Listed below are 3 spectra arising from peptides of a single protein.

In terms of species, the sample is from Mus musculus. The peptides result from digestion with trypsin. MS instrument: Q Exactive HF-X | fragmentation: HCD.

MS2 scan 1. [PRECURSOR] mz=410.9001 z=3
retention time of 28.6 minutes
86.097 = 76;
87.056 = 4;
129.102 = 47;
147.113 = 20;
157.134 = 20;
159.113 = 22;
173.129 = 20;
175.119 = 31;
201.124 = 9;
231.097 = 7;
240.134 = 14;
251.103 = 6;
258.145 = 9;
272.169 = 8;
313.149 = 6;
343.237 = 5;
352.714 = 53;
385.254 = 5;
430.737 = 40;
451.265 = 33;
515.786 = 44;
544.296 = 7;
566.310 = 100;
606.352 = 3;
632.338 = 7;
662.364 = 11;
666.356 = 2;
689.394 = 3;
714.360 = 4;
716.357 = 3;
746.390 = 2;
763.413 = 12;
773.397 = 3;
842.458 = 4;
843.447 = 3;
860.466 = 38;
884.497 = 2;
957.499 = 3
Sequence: VSAIPTNMAAKK [almost certain]
Peak annotations:
  566.310 y11²⁺
  86.097 immonium L/I
  129.102 y1-H2O
  430.737 y8²⁺
  860.466 y8
  159.113 a2
  147.113 y1
  240.134 b3-H2O
  763.413 y7
  662.364 y6
  258.145 b3
  313.149 int(PTN)
  842.458 y8-H2O
  87.056 immonium N
  843.447 y8-NH3
  746.390 y7-NH3

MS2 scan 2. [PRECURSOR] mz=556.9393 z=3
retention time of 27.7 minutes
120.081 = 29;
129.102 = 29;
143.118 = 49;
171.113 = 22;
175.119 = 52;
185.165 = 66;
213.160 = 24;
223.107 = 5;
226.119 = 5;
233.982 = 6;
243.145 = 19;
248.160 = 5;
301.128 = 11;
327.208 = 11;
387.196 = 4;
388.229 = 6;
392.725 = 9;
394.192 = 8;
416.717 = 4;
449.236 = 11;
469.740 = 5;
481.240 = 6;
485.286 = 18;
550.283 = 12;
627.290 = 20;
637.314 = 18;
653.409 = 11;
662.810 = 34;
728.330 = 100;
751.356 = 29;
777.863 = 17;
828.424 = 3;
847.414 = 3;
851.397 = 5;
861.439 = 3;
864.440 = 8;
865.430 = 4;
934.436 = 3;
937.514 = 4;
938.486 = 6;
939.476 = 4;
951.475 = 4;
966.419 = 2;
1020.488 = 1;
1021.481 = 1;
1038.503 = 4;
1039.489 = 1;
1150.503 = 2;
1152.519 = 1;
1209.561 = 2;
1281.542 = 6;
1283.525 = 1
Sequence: GLSTTGNSSLNSTSNTK [almost certain]
Peak annotations:
  143.118 a2
  129.102 y1-H2O
  751.356 y7
  171.113 b2
  637.314 y6
  550.283 y5
  449.236 y4
  864.440 y8
  248.160 y2
  951.475 y9
  1038.503 y10
  847.414 y8-NH3
  1209.561 y12
  1021.481 y10-NH3
  1020.488 y10-H2O

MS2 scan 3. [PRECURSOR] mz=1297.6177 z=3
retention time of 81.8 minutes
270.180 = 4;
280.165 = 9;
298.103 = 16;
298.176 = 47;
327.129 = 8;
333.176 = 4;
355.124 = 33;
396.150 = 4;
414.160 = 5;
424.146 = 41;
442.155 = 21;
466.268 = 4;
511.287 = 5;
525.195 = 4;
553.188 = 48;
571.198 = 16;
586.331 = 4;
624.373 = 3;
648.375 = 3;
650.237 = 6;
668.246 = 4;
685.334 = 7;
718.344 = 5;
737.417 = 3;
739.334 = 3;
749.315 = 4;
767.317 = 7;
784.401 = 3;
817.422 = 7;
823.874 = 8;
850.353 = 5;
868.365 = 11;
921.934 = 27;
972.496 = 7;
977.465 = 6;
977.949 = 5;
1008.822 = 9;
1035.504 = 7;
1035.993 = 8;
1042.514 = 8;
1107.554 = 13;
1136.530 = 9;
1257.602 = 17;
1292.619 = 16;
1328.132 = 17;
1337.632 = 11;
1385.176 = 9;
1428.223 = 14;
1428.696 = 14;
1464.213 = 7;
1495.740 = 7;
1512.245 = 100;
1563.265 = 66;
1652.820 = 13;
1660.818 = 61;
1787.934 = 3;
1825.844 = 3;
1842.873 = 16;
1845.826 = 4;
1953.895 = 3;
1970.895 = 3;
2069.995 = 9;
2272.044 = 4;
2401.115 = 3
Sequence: [-17.0265]-QDAGSEPVTPASLAALQSDVQPVGHDYVEEVRNDEGK [almost certain]
Peak annotations:
  1512.245 y28²⁺
  1660.818 y31²⁺
  553.188 b6-H2O
  298.176 int(PVT)
  424.146 b5-H2O
  355.124 b4
  921.934 y16²⁺
  442.155 b5
  1328.132 y24²⁺
  298.103 b3
  571.198 b6
  1842.873 y16
  1292.619 y23²⁺
  1337.632 y11
  868.365 b9
  280.165 int(PVT-H2O)
  2069.995 y18
  1136.530 y20²⁺
  823.874 y14²⁺
  327.129 a4
  1035.504 y18²⁺
  817.422 y7
  767.317 b8
  650.237 b7-H2O
  718.344 y6
  414.160 a5
  511.287 int(PASLAA)
  850.353 b9-H2O
  333.176 y3
  668.246 b7
  466.268 int(PVTPA)
  749.315 b8-H2O
  2272.044 y20
  1970.895 y17
  1825.844 y16-NH3
  1953.895 y17-NH3

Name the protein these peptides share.
Zinc finger RNA-binding protein (Zfr, O88532).

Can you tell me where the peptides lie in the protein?
GLSTTGNSSLNSTSNTK (468-484), VSAIPTNMAAKK (485-496), QDAGSEPVTPASLAALQSDVQPVGHDYVEEVRNDEGK (542-578).

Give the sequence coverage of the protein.
That is 66 of 1074 residues, so 6%.